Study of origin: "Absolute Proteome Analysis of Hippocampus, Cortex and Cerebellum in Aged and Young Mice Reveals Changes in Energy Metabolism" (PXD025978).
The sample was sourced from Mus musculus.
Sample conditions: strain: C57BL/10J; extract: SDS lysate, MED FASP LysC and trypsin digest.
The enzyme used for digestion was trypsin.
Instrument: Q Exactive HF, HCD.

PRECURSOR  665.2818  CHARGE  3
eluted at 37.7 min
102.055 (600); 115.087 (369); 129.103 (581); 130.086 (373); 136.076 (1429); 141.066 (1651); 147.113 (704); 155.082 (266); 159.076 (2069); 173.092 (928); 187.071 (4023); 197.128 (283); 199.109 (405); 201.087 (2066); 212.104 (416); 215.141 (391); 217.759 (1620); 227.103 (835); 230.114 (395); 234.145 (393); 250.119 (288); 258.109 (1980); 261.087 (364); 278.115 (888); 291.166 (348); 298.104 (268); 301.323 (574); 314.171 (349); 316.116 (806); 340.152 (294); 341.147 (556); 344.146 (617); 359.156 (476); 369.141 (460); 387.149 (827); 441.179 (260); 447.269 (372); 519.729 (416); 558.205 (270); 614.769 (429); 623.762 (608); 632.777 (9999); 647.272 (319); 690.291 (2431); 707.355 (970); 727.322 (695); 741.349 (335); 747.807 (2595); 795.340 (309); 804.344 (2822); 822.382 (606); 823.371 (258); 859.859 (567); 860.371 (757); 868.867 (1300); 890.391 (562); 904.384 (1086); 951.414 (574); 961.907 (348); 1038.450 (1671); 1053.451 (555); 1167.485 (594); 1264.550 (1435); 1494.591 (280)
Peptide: ADAELDDPESEDMERGSK, 99%
Molecular formula: C78H124N22O37S
Monoisotopic mass: 1992.8218 Da
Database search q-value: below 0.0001
From protein: Voltage-dependent calcium channel subunit alpha-2/delta-2 (Cacna2d2, Q6PHS9)
Location: 169-186
Organism: Mus musculus
Order not shown by the fragments: M13-E14
Peak annotations:
* 632.777 = y11^2
* 187.071 = b2
* 804.344 = y14^2
* 747.807 = y13^2
* 690.291 = y12^2
* 159.076 = a2
* 201.087 = int. AE
* 258.109 = b3
* 1038.450 = y9
* 1264.550 = y11
* 868.867 = y15^2
* 904.384 = y16^2
* 707.355 = y6
* 173.092 = int. AE-CO
* 227.103 = int. PE
* 387.149 = b4
* 316.116 = int. DAE
* 147.113 = y1
* 344.146 = int. LDD
* 623.762 = y11-H2O^2
* 822.382 = y7
* 102.055 = E immonium
* 1167.485 = y10
* 129.103 = y1-H2O
* 951.414 = y8
* 859.859 = y15-H2O^2
* 359.156 = a4
* 369.141 = b4-H2O
* 519.729 = y9^2
* 199.109 = int. PE-CO
* 230.114 = a3
* 234.145 = y2
* 130.086 = y1-NH3
* 447.269 = y4
* 314.171 = int. AEL
* 291.166 = y3
* 961.907 = y17^2
* 795.340 = y14-H2O^2
* 1494.591 = y13
* 558.205 = int. PESED
* 298.104 = int. DAE-H2O
Probably co-isolated: YNYYYNTDSK (2+), giving b2 278.115, b3 441.179, y6 727.322, y7 890.391, y8 1053.451